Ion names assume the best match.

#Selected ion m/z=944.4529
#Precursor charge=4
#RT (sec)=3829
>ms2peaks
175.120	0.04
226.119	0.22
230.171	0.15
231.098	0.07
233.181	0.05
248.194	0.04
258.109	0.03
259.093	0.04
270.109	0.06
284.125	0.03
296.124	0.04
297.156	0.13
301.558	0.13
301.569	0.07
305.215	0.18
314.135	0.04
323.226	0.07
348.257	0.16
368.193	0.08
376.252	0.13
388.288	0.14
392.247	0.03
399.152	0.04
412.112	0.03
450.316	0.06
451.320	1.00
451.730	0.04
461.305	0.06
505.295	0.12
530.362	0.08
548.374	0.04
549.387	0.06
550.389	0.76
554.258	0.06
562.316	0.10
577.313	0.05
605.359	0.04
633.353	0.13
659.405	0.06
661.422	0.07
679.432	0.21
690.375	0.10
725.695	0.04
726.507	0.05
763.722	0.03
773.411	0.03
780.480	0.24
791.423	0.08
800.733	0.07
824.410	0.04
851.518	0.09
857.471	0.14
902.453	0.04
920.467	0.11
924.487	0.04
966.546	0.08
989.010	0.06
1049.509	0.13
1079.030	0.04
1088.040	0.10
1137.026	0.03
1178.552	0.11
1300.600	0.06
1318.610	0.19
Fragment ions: {"y1": 451.32, "y2": 550.39, "y3": 679.43, "y4": 780.48, "y5": 851.52, "y6": 966.55, "b1": 376.25, "b2": 505.30, "b3": 562.32, "b4": 633.35, "b5": 690.38, "b6": 791.42, "b7": 920.47, "b8": 1049.51, "b9": 1178.55, "y3-H2O": 661.42, "b6-H2O": 773.41, "b7-H2O": 902.45, "b11-H3PO4": 1318.61, "b13-H3PO4++": 924.49, "b14-H3PO4++": 989.01, "b16-H3PO4++": 1137.03, "a1": 348.26, "a4": 605.36, "internal PQ": 226.12, "internal TE": 231.10, "internal EGA": 258.11, "internal EE": 259.09, "internal PQA": 297.16, "internal PQAA": 368.19, "internal PK[+304.2071]": 530.36, "internal PQAAAD": 554.26, "internal PK[+304.2071]E": 659.41, "tag ion": 305.22}
Proposed sequence: [+304.2071]-AEGAGTEEEGT[+79.9663]PK[+304.2071]ES[+79.9663]EPQAAADATEVK[+304.2071], 99%
Error: +2.2 ppm
Explained intensity: 73%
Backbone bonds with an ion: 15 of 26
Order not shown by the fragments: G10-A21

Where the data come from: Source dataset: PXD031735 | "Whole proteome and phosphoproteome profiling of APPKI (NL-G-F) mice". The sample comes from Mus musculus. The sample: material: brain. Digest: trypsin. For these measurements the instrument was Q Exactive HF and fragmentation was done by HCD.